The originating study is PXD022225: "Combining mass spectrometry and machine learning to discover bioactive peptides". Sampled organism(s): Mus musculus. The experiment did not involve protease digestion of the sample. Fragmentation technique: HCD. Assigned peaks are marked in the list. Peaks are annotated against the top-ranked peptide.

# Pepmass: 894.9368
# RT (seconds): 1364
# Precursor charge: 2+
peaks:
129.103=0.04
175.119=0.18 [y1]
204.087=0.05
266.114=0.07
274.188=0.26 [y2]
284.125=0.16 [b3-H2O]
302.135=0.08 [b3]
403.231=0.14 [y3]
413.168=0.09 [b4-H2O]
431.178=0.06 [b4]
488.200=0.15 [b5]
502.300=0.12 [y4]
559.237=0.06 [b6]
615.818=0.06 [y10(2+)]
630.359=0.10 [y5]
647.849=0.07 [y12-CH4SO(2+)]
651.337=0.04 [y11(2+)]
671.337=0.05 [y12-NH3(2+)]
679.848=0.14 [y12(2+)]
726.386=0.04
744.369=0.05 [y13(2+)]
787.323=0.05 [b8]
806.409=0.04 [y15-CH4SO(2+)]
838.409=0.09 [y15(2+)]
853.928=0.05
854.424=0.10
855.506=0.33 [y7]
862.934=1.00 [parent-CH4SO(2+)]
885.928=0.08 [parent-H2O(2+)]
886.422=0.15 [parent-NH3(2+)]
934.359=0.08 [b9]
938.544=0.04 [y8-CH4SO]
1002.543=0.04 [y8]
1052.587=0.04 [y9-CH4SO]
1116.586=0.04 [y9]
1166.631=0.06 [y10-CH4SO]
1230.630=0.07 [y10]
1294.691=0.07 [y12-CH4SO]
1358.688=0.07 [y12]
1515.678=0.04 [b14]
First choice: (ac)-ASTEGANNM(ox)PKQVEVR, 99%
Molecular formula: C72H121N23O28S | Calculated mass: 1787.8472 Da | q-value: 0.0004 | Protein: Excitatory amino acid transporter 2 (Slc1a2, P43006) | Taxon: Mus musculus | Neutral mass: 1787.859 Da | Order not shown by the fragments: S2-T3, P10-K11